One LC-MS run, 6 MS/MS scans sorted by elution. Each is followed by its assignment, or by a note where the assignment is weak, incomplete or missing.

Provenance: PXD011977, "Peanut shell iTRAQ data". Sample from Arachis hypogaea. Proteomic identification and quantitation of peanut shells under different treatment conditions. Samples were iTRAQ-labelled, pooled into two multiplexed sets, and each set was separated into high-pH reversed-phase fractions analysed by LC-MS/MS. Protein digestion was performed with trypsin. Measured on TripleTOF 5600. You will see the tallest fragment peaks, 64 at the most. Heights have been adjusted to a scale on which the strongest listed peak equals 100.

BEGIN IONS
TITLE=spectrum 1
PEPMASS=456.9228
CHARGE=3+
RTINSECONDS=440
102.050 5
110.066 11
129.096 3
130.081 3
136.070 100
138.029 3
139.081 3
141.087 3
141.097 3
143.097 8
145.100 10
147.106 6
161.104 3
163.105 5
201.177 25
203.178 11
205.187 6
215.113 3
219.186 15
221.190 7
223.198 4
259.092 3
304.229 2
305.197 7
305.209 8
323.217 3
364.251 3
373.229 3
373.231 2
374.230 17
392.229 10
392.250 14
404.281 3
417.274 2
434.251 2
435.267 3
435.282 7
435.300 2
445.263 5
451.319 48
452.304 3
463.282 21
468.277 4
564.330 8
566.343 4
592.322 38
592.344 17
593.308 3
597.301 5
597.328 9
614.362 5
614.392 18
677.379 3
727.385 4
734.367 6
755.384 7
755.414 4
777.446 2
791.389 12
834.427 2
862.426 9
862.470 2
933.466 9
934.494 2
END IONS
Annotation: no assignments
Match: no confident match

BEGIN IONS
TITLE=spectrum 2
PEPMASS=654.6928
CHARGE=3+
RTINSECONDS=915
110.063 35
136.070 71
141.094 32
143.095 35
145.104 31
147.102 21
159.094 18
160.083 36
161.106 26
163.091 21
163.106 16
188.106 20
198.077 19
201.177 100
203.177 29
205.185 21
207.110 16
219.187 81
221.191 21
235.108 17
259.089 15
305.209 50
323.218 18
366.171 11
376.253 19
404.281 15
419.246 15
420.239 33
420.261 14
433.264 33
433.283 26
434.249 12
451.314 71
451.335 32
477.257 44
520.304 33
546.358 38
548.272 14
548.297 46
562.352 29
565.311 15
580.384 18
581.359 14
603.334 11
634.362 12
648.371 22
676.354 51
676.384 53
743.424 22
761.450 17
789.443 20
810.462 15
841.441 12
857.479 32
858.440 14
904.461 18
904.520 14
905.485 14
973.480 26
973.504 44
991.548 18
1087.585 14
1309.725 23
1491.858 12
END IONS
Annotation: 420.239: b1, 451.314: y1, 477.257: b2, 520.304: a3, 548.297: b3, 562.352: y2-H2O, 676.354: b4, 743.424: y3, 761.450: a5, 789.443: b5, 857.479: y4, 904.461: b6, 973.480: b7-H2O
Match: [iTRAQ8plex]-DGAQIDSLNYEK[iTRAQ8plex] at M+1 0.55; or [iTRAQ8plex]-DGAQIDSLN[Deamidated]YEK[iTRAQ8plex] 0.45
Either deamidation, or the instrument picked a heavier isotope.

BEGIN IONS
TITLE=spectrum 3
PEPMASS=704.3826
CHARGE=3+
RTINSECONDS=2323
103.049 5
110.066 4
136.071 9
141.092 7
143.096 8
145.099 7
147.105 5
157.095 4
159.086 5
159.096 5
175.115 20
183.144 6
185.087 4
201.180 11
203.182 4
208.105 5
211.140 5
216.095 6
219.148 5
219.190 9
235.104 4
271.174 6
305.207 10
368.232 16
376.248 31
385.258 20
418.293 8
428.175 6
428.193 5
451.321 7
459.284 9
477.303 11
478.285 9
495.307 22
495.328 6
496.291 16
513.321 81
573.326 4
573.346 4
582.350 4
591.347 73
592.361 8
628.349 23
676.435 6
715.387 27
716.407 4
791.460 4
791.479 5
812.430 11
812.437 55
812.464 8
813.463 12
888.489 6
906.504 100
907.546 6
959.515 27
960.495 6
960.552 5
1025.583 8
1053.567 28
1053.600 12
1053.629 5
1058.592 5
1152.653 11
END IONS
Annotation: 271.174: y2-NH3, 368.232: y3-NH3, 376.248: b1, 385.258: y3, 459.284: b2-H2O, 477.303: b2, 495.307: y4-H2O, 496.291: y4-NH3, 513.321: y4, 573.326: b3-H2O, 591.347: b3, 628.349: y5, 715.387: y6, 791.460: b5, 812.430: y7, 888.489: b6-H2O, 906.504: b6, 959.515: y8, 1053.567: b7, 1058.592: y9, 1152.653: b8
Match: [iTRAQ8plex]-ATNISDFVFPSN[Deamidated]QPLR 0.99

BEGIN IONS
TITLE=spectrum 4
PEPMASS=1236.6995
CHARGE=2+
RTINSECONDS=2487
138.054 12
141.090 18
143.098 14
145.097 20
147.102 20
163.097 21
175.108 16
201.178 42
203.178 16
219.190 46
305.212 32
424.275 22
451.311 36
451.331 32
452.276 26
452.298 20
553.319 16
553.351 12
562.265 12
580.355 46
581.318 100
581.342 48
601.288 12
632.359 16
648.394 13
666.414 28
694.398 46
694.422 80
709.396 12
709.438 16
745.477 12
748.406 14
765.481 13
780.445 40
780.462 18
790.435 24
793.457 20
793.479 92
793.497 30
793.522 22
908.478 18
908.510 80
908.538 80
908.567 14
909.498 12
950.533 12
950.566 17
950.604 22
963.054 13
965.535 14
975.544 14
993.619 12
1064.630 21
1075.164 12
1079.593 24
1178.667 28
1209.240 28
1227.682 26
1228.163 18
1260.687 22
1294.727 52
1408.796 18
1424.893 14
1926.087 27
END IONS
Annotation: 424.275: a1, 451.311: y1, 452.276: b1, 553.319: a2, 580.355: y2, 581.318: b2, 666.414: a3, 694.398: b3, 709.396: y3, 780.445: y4, 793.479: b4, 908.510: b5, 950.533: y6, 965.535: b6, 1079.593: y7, 1178.667: y8, 1227.682: p-H2O²⁺, 1228.163: p-NH3²⁺
Match: [iTRAQ8plex]-FEIVN[Deamidated]GVTEVEGIAEEK[iTRAQ8plex] 0.75; or [iTRAQ8plex]-FEIVNGVTEVEGIAEEK[iTRAQ8plex] at M+1 0.15
Either deamidation, or the instrument picked a heavier isotope.

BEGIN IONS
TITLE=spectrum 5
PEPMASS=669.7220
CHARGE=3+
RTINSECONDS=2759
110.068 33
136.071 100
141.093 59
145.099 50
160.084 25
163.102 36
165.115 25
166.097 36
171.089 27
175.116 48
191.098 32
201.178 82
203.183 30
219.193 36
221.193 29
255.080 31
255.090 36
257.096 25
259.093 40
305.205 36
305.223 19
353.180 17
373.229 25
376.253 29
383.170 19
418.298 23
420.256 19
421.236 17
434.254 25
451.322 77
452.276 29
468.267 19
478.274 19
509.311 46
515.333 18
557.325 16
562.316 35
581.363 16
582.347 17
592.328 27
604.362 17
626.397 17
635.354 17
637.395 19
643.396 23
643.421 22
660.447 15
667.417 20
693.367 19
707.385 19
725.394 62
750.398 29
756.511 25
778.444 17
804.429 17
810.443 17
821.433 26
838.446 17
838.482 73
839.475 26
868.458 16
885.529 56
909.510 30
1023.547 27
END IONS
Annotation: 175.116: y1, 434.254: y7-H2O²⁺, 452.276: b1, 509.311: b2, 515.333: y4, 582.347: a3, 592.328: b3-H2O, 643.396: y5, 707.385: b4-H2O, 725.394: b4, 778.444: y14²⁺, 821.433: b5-NH3, 838.446: b5, 885.529: y7, 909.510: b6, 1023.547: b7
Match: [iTRAQ8plex]-FGTN[Deamidated]LANVELQLVQR 0.98

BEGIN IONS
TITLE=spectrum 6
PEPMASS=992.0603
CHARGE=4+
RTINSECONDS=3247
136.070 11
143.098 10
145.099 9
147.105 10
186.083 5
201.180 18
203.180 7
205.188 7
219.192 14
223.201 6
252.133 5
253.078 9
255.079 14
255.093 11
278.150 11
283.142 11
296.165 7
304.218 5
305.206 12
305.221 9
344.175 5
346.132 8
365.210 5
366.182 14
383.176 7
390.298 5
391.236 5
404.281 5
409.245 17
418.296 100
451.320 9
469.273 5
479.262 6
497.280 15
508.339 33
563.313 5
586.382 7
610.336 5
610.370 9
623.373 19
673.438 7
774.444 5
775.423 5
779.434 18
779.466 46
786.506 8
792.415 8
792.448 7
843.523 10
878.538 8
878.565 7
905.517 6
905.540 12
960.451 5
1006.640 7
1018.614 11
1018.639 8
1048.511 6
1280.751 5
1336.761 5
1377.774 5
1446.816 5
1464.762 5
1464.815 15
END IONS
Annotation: 283.142: int PGGA, 390.298: a1, 409.245: int PPTI, 418.296: b1, 451.320: y1, 508.339: y2, 586.382: b3, 623.373: y3, 779.466: y5, 786.506: b5, 843.523: b6, 878.538: y6, 1464.762: b12
Match: [iTRAQ8plex]-IPASLGYGEQGSPPTIPGGATLIFDTELVGVN[Deamidated]GK[iTRAQ8plex] 0.90